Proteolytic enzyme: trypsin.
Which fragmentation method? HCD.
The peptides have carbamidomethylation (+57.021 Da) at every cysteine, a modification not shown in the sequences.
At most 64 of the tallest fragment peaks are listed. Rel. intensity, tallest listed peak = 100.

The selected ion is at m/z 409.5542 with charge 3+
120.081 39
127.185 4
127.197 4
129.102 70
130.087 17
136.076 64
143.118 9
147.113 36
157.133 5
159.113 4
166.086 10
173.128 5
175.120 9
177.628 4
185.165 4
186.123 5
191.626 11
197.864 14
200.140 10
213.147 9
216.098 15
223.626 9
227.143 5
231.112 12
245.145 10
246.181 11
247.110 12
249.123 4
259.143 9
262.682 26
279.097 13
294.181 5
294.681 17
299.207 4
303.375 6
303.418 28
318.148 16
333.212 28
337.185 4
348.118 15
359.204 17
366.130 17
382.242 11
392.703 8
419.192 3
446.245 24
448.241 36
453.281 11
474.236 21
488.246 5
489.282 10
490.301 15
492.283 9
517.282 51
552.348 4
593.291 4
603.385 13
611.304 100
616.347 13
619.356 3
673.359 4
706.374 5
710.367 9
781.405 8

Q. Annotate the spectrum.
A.
y1: 147.113
y2: 246.181
y3: 333.212
y4: 448.241
y5: 611.304
y6: 710.367
y7: 781.405
b2: 200.140
b3: 299.207
b4: 446.245
b4++: 223.626
b5: 517.282
b5++: 259.143
b6: 616.347
y1-H2O: 129.102
y1-NH3: 130.087
y5-H2O: 593.291
b4-CH4SO: 382.242
b5-CH4SO: 453.281
b6-CH4SO: 552.348
a5: 489.282
internal VM(ox): 247.110
internal YD: 279.097
internal VM(ox)A: 318.148
internal YDS-H2O: 348.118
internal YDS: 366.130
imm Y: 136.076

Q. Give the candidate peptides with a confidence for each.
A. AKVM(ox)AVYDSVK 0.99